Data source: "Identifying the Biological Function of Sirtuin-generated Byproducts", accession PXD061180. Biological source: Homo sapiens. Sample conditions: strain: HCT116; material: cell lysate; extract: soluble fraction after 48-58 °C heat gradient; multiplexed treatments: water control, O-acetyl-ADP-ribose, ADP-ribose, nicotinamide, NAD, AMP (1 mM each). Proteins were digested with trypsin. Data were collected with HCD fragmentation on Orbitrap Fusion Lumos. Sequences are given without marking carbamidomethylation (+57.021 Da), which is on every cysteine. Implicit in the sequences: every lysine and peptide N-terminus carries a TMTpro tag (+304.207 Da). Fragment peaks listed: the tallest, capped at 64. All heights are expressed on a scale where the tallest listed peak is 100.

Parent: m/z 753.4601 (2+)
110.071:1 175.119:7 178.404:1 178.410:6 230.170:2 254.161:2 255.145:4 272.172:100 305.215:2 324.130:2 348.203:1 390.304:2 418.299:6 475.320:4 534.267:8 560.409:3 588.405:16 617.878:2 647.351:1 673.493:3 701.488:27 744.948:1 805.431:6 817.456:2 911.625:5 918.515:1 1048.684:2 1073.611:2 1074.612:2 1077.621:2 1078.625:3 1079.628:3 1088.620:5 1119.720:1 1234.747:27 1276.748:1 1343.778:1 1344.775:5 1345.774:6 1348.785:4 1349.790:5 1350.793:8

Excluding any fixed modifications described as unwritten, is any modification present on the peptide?
No reportable modification.

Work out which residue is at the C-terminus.
R, that is, arginine.

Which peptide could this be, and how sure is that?
LGLIPIHADPR
How sure: secure

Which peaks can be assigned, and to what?
110.07 [imm. H], 175.12 [y(1)], 254.16 [y(2)-18], 255.15 [y(2)-17], 272.17 [y(2)], 305.22 [tag ion], 324.13 [internal-HAD], 348.20 [internal-PIH], 390.30 [a(1)], 418.30 [b(1)], 475.32 [b(2)], 534.27 [internal-PIHAD], 560.41 [a(3)], 588.41 [b(3)], 617.88 [b(9)^2+], 673.49 [a(4)], 701.49 [b(4)], 744.95 [parent-17^2+], 805.43 [y(7)], 911.63 [b(6)], 918.52 [y(8)], 1048.68 [b(7)], 1088.62 [y(10)], 1119.72 [b(8)], 1234.75 [b(9)]

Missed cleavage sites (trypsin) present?
Missed cleavages: none.

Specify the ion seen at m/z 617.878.
The peak at m/z 617.878 is b(9)^2+: the first 9 residues (LGLIPIHAD), charge 2+.

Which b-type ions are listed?
b1, b2, b3, b4, b6, b7, b8 and b9.

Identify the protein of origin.
DNA-directed RNA polymerases I and III subunit RPAC1 (POLR1C, O15160), residues 110 to 120.